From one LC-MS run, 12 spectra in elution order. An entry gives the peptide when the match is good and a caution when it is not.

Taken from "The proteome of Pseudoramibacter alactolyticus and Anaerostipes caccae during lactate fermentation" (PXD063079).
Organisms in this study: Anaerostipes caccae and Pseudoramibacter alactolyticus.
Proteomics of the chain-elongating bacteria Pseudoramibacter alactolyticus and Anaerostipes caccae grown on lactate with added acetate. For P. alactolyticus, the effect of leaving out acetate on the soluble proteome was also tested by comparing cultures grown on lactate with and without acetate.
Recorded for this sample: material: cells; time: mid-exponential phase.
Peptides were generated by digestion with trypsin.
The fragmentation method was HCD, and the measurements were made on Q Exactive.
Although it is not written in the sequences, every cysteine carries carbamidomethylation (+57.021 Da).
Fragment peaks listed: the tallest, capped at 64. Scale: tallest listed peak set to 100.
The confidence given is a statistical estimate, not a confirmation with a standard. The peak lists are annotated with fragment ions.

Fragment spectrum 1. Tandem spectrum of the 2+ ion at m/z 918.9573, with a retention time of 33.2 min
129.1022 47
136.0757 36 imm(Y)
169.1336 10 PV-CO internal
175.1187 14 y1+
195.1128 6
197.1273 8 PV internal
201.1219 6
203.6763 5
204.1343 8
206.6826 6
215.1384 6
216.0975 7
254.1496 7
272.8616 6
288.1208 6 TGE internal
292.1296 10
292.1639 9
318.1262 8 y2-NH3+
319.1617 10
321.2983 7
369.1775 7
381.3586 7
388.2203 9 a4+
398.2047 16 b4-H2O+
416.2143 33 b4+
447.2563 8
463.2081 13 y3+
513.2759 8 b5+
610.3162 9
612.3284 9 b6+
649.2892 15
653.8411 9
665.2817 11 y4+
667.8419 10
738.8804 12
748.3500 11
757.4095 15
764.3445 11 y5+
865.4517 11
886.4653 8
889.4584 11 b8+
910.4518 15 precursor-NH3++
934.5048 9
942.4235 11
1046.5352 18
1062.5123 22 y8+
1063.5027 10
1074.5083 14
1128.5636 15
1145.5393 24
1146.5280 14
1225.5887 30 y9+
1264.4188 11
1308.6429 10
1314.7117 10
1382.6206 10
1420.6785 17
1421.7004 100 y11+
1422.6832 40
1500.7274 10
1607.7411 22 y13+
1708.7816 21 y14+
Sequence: KTGEPVYNAIVW(ox)QCR
Match confidence: likely
Neutral mass: 1835.900 Da

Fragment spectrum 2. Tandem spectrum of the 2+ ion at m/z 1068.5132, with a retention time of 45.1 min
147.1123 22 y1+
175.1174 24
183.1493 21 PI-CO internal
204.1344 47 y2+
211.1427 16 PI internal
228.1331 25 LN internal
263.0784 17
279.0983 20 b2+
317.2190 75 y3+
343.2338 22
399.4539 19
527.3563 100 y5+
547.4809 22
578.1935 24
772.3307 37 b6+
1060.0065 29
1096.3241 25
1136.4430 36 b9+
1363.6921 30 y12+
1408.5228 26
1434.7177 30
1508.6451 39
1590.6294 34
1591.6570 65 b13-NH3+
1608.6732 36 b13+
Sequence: DYLNHEGFCEIETPILGK via the M+1 peak
Match confidence: very likely
Modifications: only the fixed ones | Elemental formula: C95H143N23O31S | Neutral mass: 2135.012 Da (M+1 peak)

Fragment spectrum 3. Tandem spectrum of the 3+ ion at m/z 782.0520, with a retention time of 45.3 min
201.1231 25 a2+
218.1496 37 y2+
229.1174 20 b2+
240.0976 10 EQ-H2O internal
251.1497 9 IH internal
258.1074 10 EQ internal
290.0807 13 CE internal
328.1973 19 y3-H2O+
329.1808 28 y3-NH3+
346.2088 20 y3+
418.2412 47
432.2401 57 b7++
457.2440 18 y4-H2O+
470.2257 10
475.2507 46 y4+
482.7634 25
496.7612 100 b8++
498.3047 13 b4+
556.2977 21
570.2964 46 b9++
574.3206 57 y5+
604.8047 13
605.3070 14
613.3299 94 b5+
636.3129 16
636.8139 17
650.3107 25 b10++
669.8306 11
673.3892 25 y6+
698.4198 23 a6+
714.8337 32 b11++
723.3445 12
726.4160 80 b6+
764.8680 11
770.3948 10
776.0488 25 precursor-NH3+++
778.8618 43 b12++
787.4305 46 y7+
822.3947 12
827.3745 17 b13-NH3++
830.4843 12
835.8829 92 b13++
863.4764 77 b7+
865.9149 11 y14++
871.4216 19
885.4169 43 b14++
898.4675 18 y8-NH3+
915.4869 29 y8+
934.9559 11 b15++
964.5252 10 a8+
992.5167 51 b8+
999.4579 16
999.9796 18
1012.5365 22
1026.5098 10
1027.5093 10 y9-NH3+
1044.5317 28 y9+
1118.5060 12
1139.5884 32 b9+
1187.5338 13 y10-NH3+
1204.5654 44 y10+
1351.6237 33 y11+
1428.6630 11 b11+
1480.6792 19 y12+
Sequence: DLLRDIHEFCEQNVVEQAK via the M+1 peak
Match confidence: near certain
Modifications: only the fixed ones | Elemental formula: C100H159N29O34S | Neutral mass: 2343.134 Da (M+1 peak)

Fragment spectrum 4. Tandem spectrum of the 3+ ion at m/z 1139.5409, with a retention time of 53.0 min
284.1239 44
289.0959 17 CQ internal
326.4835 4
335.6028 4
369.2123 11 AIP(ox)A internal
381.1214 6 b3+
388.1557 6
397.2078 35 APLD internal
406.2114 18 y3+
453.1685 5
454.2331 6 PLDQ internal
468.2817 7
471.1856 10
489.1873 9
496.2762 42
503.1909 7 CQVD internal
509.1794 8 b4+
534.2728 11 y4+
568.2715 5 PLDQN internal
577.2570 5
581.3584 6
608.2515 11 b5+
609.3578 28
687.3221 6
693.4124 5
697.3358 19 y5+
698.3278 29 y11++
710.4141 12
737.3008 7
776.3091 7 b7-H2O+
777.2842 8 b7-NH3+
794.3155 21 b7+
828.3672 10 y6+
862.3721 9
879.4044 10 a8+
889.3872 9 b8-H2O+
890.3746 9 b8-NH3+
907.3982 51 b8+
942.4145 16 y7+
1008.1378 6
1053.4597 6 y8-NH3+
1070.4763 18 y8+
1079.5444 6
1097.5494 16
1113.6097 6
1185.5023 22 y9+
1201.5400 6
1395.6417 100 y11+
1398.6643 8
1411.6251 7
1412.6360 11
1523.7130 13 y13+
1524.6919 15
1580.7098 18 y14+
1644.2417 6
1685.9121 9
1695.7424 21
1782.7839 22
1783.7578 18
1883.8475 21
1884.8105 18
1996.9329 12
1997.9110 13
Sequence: GYCQVDAIP(ox)ADIVITSNGGAPLDQNMYQCVK via the M+3 peak
Match confidence: near certain
Modifications: oxidation on P9 | Elemental formula: C145H229N39O50S3 | Neutral mass: 3415.601 Da (M+3 peak)

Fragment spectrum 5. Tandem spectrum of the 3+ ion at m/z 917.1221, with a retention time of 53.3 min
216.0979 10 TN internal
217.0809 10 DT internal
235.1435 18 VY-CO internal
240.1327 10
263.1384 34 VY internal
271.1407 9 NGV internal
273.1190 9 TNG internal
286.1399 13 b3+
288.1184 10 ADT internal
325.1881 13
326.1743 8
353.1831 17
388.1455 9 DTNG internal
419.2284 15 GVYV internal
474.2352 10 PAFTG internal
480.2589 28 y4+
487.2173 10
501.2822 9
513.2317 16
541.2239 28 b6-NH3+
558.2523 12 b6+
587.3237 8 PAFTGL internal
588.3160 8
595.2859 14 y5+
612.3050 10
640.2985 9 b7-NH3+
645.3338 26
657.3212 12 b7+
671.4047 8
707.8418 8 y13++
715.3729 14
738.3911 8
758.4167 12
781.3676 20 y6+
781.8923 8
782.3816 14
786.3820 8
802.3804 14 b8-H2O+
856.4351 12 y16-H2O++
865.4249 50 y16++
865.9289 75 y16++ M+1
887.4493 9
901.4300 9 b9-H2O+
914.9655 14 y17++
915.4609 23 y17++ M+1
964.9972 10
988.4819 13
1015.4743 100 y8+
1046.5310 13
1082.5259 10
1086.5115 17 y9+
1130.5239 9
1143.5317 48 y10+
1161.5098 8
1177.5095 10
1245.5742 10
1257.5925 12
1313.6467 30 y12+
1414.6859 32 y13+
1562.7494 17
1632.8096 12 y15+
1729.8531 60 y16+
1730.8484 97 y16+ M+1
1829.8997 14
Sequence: VADTNGVYVVPAFTGLGAPHWDAYAR via the M+2 peak
Match confidence: very likely
Lower-ranked matches: VADTN(deam)GVYVVPAFTGLGAPHWDAYAR via the M+1 peak (long shot)
Either deamidation, or the instrument picked a heavier isotope.
Modifications: none | Elemental formula: C127H183N33O36 | Neutral mass: 2748.344 Da (M+2 peak)

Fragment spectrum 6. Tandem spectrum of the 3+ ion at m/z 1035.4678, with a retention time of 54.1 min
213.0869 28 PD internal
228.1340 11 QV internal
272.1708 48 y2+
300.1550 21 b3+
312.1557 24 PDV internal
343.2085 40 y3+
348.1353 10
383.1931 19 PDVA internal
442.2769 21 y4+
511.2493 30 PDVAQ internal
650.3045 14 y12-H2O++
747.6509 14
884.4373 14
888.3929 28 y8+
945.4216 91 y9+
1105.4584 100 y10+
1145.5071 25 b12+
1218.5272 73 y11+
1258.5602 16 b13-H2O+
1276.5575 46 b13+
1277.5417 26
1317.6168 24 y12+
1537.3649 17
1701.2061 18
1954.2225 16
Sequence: IGEIMGETAGEGMPDVAQVLCGGNCDVAPR via the M+1 peak
Match confidence: likely
Lower-ranked matches: IGEIMGETAGEGMPDVAQ(deam)VLCGGNCDVAPR (long shot)
Either deamidation, or the instrument picked a heavier isotope.
Neutral mass: 3103.382 Da (M+1 peak)

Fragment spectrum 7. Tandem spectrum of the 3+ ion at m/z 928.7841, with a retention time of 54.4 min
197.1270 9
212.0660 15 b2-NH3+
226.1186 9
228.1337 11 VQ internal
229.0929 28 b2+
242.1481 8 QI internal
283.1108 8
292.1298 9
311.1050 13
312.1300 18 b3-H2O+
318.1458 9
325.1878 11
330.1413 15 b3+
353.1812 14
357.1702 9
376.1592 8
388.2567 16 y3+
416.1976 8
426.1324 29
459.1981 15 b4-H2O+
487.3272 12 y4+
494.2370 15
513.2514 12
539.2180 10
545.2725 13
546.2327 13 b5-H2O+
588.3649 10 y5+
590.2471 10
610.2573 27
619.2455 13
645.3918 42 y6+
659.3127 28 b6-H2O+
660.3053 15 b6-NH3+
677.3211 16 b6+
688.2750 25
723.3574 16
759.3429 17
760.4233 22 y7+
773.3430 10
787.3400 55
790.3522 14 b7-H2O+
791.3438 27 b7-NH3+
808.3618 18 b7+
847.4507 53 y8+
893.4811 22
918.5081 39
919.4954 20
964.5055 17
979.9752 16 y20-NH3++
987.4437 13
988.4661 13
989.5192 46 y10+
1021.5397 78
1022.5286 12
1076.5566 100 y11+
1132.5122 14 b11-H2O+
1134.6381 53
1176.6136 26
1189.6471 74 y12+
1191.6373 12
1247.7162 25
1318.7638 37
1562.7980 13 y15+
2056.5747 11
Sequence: NNTFSLMPASSACNVLSAASDGTVQIK via the M+1 peak
Match confidence: near certain
Modifications: only the fixed ones | Elemental formula: C116H191N33O42S2 | Neutral mass: 2783.330 Da (M+1 peak)

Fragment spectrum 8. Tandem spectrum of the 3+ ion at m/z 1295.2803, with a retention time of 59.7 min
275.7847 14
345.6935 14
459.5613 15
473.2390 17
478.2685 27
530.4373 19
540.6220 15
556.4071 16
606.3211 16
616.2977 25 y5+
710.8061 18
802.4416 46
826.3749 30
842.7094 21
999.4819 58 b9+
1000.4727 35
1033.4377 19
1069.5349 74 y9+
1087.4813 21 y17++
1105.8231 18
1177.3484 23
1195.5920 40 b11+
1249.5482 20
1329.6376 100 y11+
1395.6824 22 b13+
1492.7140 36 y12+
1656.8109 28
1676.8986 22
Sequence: AILFNHDGMPVSIAQNEFNQYYPYPGWIEQDPK via the M+2 peak
Match confidence: long shot
Lower-ranked matches: AILFNHDGMPVSIAQNEFN(deam)QYYPYPGWIEQDPK via the M+1 peak (long shot); AILFNHDGMPVSIAQN(deam)EFNQYYPYPGWIEQDPK via the M+1 peak (long shot); AILFNHDGMPVSIAQ(deam)NEFNQYYPYPGWIEQDPK via the M+1 peak (long shot)
Either deamidation, or the instrument picked a heavier isotope.
Neutral mass: 3882.819 Da (M+2 peak)

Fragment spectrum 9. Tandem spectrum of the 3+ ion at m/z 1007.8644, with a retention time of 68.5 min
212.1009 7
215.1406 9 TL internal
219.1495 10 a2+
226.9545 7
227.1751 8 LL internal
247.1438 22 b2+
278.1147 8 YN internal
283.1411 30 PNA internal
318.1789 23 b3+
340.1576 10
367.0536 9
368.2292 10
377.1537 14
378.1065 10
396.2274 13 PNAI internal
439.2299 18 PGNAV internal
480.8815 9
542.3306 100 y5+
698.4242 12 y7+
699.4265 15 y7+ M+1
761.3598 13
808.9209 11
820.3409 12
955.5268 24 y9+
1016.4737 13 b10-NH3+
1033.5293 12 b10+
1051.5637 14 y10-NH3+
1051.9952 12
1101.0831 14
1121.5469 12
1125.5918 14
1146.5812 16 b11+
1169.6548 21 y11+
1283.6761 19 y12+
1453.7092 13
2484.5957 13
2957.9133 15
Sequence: FVAYNPGNAVLLVDTYNTLEQGVPNAIK via the M+1 peak
Match confidence: very likely
Modifications: none | Elemental formula: C138H214N34O42 | Neutral mass: 3020.571 Da (M+1 peak)

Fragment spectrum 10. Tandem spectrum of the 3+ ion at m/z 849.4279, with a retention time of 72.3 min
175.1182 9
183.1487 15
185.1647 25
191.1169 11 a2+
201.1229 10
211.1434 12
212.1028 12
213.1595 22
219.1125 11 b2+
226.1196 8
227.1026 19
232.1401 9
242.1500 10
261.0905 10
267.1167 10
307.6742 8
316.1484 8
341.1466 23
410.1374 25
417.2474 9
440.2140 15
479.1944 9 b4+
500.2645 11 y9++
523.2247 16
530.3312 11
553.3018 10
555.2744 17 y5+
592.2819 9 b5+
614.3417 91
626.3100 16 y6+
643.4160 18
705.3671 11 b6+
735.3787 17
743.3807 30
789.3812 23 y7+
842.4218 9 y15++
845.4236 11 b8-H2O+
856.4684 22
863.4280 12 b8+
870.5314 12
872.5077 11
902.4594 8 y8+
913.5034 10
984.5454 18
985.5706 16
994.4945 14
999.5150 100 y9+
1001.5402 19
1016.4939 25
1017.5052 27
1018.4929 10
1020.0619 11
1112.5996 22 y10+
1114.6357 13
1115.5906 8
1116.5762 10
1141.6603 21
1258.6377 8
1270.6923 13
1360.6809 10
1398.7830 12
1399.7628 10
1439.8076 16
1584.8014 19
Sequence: AFMELLTGMPEN(deam)VLPLYAYSASK
Match confidence: toss-up
Lower-ranked matches: AFMELLTGMPENVLPLYAYSASK via the M+1 peak (toss-up)
Either deamidation, or the instrument picked a heavier isotope.
Neutral mass: 2545.262 Da

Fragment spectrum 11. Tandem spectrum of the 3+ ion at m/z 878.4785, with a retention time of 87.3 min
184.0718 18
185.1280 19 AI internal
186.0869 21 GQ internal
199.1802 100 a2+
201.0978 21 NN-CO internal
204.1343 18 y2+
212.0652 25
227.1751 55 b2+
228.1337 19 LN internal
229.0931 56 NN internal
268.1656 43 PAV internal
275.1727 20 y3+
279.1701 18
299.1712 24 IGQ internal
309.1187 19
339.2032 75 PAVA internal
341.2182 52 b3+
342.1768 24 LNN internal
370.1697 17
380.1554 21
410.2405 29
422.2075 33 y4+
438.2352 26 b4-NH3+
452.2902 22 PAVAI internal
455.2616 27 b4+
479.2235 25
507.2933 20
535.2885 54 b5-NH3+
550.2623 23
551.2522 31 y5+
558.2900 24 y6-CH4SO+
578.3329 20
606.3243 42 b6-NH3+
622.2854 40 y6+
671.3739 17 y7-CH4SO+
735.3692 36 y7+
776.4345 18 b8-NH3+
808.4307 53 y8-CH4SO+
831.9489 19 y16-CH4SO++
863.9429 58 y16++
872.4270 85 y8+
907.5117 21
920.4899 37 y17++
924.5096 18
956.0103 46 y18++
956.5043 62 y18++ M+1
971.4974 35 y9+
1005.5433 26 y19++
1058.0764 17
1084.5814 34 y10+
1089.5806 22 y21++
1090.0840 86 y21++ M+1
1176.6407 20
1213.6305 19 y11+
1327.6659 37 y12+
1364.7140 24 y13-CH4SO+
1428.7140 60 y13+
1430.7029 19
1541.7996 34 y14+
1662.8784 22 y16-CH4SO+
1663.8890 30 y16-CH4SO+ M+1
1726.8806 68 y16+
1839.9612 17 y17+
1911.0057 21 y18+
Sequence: LLNNPAVAIGQLTNELVHLAEM(ox)AGK via the M+1 peak
Match confidence: near certain
Modifications: oxidation on M22 | Elemental formula: C115H194N32O36S | Neutral mass: 2632.414 Da (M+1 peak)

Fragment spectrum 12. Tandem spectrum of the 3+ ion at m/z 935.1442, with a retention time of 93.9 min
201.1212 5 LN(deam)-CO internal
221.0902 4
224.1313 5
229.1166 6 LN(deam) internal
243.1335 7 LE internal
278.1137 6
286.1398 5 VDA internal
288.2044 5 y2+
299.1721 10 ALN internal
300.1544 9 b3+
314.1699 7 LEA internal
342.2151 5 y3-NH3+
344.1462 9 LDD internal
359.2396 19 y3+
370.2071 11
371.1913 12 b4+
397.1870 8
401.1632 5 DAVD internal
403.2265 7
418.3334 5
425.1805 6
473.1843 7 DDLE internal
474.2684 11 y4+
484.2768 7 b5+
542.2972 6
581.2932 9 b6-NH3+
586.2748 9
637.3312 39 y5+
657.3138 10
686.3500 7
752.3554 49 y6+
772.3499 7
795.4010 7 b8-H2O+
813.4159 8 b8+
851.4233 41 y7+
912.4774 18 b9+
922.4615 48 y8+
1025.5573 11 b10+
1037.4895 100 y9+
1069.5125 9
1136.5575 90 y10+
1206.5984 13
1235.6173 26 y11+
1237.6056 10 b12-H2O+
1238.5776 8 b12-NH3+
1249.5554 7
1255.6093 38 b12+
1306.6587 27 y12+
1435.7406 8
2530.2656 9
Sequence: ALN(deam)ALNSQVLDDLEAVVDAVDYDAIR
Match confidence: very likely
Modifications: deamidation on N3 | Elemental formula: C121H195N31O45 | Precursor error: +6.6 ppm | Neutral mass: 2802.411 Da